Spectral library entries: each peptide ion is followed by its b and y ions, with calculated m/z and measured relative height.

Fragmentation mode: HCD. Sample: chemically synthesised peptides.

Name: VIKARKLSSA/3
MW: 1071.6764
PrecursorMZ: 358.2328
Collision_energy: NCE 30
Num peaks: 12
177.087 15 y2
213.160 5 b2
264.119 3 y3
366.722 5 y7++
430.769 100 y8++
448.806 1 b8++
487.311 84 y9++
492.322 1 b9++
505.298 2 y5
661.399 5 y6
732.436 25 y7
860.531 8 y8

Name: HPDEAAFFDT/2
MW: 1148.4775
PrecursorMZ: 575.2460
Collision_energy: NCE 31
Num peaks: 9
120.066 54 y1
235.092 43 y2
235.119 27 b2
550.226 18 b5
621.263 69 b6
768.331 100 b7
915.400 23 b8
1012.426 11 y9
1030.427 8 b9

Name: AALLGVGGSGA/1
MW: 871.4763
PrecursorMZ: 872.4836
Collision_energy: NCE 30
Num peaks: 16
143.081 5 b2
147.076 7 y2
234.108 14 y3
256.166 85 b3
291.130 11 y4
348.151 43 y5
369.250 18 b4
426.271 100 b5
447.220 40 y6
504.241 64 y7
525.340 47 b6
582.361 13 b7
617.325 42 y8
639.382 11 b8
726.414 8 b9
730.409 12 y9

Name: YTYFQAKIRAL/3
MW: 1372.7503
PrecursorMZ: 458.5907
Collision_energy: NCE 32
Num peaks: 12
265.118 47 b2
336.232 4 y6++
359.240 19 y3
400.261 19 y7++
472.324 38 y4
473.795 73 y8++
555.327 49 y9++
600.419 48 y5
605.851 40 y10++
671.456 100 y6
799.515 75 y7
946.583 57 y8

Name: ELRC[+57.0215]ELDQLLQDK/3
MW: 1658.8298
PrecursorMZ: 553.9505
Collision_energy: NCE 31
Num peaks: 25
147.113 9 y1
243.134 4 b2
252.145 1 y4++
262.140 38 y2
308.687 3 y5++
344.658 5 b5++
390.198 34 y3
399.235 5 b3
401.200 3 b6++
458.713 6 b7++
503.282 100 y4
522.743 6 b8++
559.266 11 b4
579.285 6 b9++
616.366 63 y5
688.308 58 b5
709.359 11 y11++
744.425 26 y6
765.901 3 y12++
801.392 21 b6
859.452 44 y7
916.419 35 b7
972.536 4 y8
1044.478 26 b8
1157.562 5 b9

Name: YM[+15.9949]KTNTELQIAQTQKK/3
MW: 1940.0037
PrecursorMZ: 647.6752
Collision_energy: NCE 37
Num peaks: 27
147.113 12 y1
275.208 26 y2
311.106 19 b2
352.208 8 y6++
378.173 3 b6++
403.266 12 y3
408.751 3 y7++
439.201 6 b3
442.695 13 b7++
499.237 7 b8++
504.314 36 y4
540.249 6 b4
563.266 7 b9++
632.373 22 y5
654.292 7 b5
703.410 100 y6
751.912 2 y13++
755.339 5 b6
815.960 6 y14++
816.494 72 y7
884.382 17 b7
944.552 19 y8
997.466 8 b8
1057.636 16 y9
1125.525 4 b9
1186.679 2 y10
1401.770 2 y12

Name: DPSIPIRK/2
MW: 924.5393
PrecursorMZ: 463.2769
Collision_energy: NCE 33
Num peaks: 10
147.113 10 y1
213.087 13 b2
257.179 5 y4++
300.119 22 b3
303.214 2 y2
405.763 12 y7++
416.298 2 y3
513.351 100 y4
626.435 13 y5
713.467 31 y6